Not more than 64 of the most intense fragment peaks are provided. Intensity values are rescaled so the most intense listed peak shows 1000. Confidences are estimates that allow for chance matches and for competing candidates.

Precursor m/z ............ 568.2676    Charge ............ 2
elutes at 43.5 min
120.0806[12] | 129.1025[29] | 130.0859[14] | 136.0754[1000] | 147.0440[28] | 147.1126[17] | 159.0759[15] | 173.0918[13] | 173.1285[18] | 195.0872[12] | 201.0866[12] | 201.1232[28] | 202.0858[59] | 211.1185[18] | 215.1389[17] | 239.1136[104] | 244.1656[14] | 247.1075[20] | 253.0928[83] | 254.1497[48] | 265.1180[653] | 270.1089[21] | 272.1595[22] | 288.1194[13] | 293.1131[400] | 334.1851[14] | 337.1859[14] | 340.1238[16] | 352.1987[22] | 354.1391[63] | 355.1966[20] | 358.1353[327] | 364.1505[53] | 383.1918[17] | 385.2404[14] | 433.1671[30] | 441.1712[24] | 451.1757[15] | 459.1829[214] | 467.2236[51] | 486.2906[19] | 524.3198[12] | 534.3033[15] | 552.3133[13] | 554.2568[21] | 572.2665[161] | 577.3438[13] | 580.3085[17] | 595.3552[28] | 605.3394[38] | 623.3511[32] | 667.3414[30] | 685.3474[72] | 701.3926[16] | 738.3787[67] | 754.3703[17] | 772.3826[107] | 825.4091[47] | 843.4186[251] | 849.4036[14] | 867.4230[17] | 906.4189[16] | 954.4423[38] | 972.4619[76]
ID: YEASILTHDS [almost certain]
Modifications: none
Formula: C49H74N12O19
Precursor mass error: +1.2 ppm
Cleavages seen: 7 of 9
Species: Homo sapiens
Observed mass: 1134.521 Da
Termini: one end was not made by the enzyme
Stretches of unproven order: H8-S10
Matched peaks: 358.14: y3 +HDS, 459.18: y4 +T, 572.27: y5 +L, 685.35: y6 +I, 772.38: y7 +S, 843.42: y8 +A, 972.46: y9 +E, 293.11: b2 +YE, 364.15: b3 +A, 340.12: y3-H2O, 441.17: y4-H2O, 554.26: y5-H2O, 667.34: y6-H2O, 754.37: y7-H2O, 825.41: y8-H2O, 954.44: y9-H2O, 433.17: b4-H2O, 265.12: a2, 159.08: AS internal, 173.09: EA-CO internal, 173.13: SI-CO internal, 201.09: EA internal, 201.12: SI internal, 211.12: TH-CO internal, 215.14: LT internal, 239.11: TH internal, 253.09: HD internal, 254.15: ASI-H2O internal, 270.11: EAS-H2O internal, 272.16: ASI internal, 288.12: EAS internal, 334.19: LTH-H2O internal, 352.20: LTH internal, 354.14: THD internal, 467.22: LTHD internal, 136.08: Imm-Y

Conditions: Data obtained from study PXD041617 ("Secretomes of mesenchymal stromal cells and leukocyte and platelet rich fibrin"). organism=Homo sapiens. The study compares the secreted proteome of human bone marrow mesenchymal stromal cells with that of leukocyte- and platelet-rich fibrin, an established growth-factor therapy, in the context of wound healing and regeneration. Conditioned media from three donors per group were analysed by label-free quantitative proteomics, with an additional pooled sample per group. Recorded for this sample: material: L-PRF conditioned medium; extract: conditioned medium, 3 kDa ultrafiltration. The peptides result from digestion with trypsin. Peptides were fragmented with HCD and the spectra were recorded on LTQ Orbitrap Elite.